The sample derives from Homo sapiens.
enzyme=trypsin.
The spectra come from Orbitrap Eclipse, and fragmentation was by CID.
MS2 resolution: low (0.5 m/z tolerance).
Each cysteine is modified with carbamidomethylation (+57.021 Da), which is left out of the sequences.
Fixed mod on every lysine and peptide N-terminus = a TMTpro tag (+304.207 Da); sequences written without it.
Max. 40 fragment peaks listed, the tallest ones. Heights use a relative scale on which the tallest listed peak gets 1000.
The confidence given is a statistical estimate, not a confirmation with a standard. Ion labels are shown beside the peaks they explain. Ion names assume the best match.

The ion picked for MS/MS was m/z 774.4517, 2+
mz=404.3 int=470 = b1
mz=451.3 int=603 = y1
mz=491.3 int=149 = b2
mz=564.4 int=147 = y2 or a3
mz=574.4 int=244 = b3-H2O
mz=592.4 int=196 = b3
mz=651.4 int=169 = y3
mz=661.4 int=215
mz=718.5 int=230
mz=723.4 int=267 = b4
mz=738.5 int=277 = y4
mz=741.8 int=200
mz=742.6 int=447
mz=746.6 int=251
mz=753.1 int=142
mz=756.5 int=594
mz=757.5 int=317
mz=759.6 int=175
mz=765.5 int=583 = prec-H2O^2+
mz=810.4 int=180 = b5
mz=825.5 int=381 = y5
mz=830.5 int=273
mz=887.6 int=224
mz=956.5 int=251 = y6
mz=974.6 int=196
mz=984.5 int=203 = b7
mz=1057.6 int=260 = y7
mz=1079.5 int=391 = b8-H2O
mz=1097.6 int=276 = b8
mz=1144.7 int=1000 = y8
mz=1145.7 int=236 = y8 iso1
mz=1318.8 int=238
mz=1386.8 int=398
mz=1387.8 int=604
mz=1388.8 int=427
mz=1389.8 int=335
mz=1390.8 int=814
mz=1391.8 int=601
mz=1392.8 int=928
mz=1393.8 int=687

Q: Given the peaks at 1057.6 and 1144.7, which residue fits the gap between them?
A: Observed difference: 87.1. Matching residue: serine (S). Residue mass: 87.0.

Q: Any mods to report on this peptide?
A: No modification to report.

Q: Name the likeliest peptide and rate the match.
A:
* VSTMSSSIK (almost certain, 99%)

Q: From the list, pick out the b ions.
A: b1, b2, b3, b4, b5, b7 and b8.

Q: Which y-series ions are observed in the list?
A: y1, y3, y4, y5, y6, y7 and y8.

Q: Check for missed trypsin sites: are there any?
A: No, none.